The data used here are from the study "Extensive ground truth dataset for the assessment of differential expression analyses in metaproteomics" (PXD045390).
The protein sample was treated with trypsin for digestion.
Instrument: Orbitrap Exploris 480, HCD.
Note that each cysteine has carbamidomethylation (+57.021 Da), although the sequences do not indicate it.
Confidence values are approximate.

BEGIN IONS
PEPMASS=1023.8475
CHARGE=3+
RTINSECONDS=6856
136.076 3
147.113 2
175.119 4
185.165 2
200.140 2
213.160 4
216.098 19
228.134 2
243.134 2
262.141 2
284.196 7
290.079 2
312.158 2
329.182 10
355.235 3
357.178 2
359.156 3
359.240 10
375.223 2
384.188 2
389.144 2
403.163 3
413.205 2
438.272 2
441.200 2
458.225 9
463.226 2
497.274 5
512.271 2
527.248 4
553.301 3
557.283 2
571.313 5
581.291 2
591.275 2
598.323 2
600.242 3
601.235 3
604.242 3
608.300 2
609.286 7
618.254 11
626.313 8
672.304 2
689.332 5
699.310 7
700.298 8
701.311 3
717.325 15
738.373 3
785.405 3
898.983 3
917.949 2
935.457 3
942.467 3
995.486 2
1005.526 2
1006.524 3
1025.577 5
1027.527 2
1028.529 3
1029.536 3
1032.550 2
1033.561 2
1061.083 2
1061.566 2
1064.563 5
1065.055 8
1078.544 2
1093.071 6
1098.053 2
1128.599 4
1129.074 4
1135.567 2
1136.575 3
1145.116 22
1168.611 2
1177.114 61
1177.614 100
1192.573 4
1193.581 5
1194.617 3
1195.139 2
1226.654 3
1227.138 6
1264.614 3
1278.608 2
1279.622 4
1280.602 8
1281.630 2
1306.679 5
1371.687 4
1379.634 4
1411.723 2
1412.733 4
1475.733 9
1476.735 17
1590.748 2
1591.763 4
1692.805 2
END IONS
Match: TNIECVPAGPFSGPM(+15.99)VVSMRPLAPADAIR - 65% / TNIECVPAGPFSGPMVVSM(+15.99)RPLAPADAIR - 25%
Measured neutral mass: 3068.521 Da
Peak identities (best match): y1 = 175.119, y3 = 359.240, y17++ = 898.983, y20++ = 1064.563, y21++ = 1093.071, y22++ = 1128.599, y23++ = 1177.114, y24++ = 1226.654, y25++ = 1306.679, b2 = 216.098, b3 = 329.182, b4 = 458.225, b5 = 618.254, b6 = 717.325, y23-CH4SO++ = 1145.116, y23-NH3++ = 1168.611, y28-H2O++ = 1475.733, b3-NH3 = 312.158, b4-NH3 = 441.200, b5-H2O = 600.242, b5-NH3 = 601.235, b6-H2O = 699.310, b6-NH3 = 700.298, a6 = 689.332, internal NIE = 357.178, internal IEC = 403.163, y23++ M+1 = 1177.614